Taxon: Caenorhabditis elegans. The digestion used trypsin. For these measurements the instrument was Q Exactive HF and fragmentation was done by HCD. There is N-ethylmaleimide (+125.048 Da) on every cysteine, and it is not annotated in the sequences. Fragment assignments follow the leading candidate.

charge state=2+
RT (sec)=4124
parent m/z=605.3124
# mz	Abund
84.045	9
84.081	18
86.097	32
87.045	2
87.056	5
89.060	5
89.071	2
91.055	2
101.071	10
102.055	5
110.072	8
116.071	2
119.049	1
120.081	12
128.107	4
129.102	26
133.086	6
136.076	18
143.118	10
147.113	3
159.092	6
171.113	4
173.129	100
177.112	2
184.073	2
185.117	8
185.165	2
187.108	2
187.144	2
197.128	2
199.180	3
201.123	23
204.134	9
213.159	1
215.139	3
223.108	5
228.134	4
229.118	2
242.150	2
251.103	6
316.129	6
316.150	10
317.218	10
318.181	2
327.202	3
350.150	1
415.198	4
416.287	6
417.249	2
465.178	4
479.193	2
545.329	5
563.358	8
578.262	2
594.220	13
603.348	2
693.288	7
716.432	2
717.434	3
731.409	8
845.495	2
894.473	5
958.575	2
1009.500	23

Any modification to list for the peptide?
No, none to report.

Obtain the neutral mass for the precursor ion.
From (m/z − 1.00728) × 2 we get 1208.610 Da.

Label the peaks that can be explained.
- 147.113: y1 +K
- 204.134: y2 +G
- 317.218: y3 +I
- 416.287: y4 +V
- 545.329: y5 +E
- 731.409: y6 +W
- 894.473: y7 +Y
- 1009.500: y8 +D
- 201.123: b2 +TV
- 316.150: b3 +D
- 129.102: y1-H2O
- 187.108: y2-NH3
- 173.129: a2
- 143.118: IG-CO internal
- 171.113: IG internal
- 185.165: VI-CO internal
- 213.159: VI internal
- 229.118: EV internal
- 316.129: WE internal
- 350.150: YW internal
- 415.198: WEV internal
- 465.178: DYW internal
- 479.193: YWE internal
- 578.262: YWEV internal
- 594.220: DYWE internal
- 84.045: E-H2O immonium
- 84.081: K-NH3 immonium
- 86.097: L/I immonium
- 102.055: E immonium
- 136.076: Y immonium
- 159.092: W immonium

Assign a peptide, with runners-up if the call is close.
TVDYWEVIGK
Certainty: secure, 99%

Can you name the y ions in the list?
y1, y2, y3, y4, y5, y6, y7 and y8.